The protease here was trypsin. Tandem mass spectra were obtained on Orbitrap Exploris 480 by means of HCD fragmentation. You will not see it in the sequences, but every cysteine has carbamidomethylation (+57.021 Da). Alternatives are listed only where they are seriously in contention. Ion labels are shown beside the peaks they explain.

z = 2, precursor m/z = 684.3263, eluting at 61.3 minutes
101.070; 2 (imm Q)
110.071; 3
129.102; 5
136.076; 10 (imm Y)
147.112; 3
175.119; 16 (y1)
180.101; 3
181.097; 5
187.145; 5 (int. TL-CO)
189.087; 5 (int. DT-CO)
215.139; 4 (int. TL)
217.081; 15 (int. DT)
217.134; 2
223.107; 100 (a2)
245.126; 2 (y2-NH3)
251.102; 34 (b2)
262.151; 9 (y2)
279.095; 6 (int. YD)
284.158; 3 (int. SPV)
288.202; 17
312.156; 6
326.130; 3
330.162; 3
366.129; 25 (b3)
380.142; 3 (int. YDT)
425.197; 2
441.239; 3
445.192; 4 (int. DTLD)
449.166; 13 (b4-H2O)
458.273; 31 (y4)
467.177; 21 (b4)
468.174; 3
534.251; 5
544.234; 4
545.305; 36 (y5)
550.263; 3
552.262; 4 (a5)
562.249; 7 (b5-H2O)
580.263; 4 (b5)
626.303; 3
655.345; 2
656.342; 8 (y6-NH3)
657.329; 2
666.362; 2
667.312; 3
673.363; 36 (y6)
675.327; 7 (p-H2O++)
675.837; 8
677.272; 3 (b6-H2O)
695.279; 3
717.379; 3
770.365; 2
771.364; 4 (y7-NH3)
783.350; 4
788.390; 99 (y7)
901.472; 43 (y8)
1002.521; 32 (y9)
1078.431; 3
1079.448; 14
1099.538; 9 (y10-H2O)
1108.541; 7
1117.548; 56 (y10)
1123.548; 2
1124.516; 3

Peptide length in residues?
Residue count: 12.

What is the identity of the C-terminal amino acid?
That is arginine (R).

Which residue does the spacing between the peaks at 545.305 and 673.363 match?
The gap equals 128.058 and corresponds to glutamine (Q), which has a residue mass of 128.059.

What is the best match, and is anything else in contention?
1) SYDTLDQSPVSR	99%

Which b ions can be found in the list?
b2, b3, b4 and b5.